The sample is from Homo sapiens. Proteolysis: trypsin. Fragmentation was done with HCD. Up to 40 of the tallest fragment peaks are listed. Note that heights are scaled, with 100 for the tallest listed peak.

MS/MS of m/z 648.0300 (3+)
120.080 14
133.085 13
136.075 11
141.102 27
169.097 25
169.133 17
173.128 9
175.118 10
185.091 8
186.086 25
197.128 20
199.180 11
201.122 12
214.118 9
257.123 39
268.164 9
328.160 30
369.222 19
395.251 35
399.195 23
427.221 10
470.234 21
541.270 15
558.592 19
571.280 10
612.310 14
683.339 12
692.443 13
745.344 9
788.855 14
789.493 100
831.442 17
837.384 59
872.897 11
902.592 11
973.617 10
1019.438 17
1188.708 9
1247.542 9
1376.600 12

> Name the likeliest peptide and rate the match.
[+43.0058]-AAAAAAAAAASGAAIPPLIPPR, 99%

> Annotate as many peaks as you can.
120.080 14 unknown
133.085 13 unknown
136.075 11 unknown
141.102 27 unknown
169.097 25 unknown
169.133 17 unknown
173.128 9 unknown
175.118 10 y1
185.091 8 unknown
186.086 25 b2
197.128 20 unknown
199.180 11 unknown
201.122 12 unknown
214.118 9 int. AAA
257.123 39 b3
268.164 9 unknown
328.160 30 b4
369.222 19 y3
395.251 35 y7++
399.195 23 b5
427.221 10 unknown
470.234 21 b6
541.270 15 b7
558.592 19 unknown
571.280 10 unknown
612.310 14 b8
683.339 12 b9
692.443 13 y6
745.344 9 unknown
788.855 14 unknown
789.493 100 y7
831.442 17 unknown
837.384 59 unknown
872.897 11 unknown
902.592 11 unknown
973.617 10 y9
1019.438 17 unknown
1188.708 9 y12
1247.542 9 unknown
1376.600 12 unknown